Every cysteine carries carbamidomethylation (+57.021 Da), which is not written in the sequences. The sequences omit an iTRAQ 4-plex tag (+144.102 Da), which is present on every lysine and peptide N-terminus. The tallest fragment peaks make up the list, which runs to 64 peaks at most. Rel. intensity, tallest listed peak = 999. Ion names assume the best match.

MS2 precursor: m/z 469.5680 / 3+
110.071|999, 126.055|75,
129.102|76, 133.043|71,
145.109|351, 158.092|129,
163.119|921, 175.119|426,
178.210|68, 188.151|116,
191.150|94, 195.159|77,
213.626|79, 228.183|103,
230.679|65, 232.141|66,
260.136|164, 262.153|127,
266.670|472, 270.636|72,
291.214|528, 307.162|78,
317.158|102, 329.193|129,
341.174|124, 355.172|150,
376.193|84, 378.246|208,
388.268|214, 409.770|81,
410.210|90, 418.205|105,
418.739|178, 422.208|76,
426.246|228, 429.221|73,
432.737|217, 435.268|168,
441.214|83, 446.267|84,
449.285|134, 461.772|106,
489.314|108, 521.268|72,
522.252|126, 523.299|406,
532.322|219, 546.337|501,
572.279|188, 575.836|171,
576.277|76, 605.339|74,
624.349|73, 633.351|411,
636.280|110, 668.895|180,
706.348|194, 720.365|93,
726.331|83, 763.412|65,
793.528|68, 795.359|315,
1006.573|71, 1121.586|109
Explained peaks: 175.119 is y1 | 232.141 is y2 | 329.193 is y3 | 426.246 is y4 | 213.626 is y4^2 | 523.299 is y5 | 262.153 is y5^2 | 270.636 is b4^2 | 726.331 is b6 | 158.092 is y1-NH3 | 522.252 is b4-H2O | 110.071 is imm(H) | 145.109 is cleaved tag
Candidate: HGNSADSAPPPGR
P(correct): 0.99
Modified residues: only the fixed ones
Matched intensity: 28%
Bonds covered: 7 of 12
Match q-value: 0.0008
From protein: NLR family member X1 (Nlrx1, Q3TL44)
Location: 53-65
Protein's organism: Mus musculus
Order not shown by the fragments: H1-S4, A5-D6, S7-A8

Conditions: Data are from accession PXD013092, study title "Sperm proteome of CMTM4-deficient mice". Sample: Mus musculus. Recorded for this sample: material: sperm; itraq mix: Cmtm4 knockout and wild type. enzyme=trypsin. Run on Q Exactive.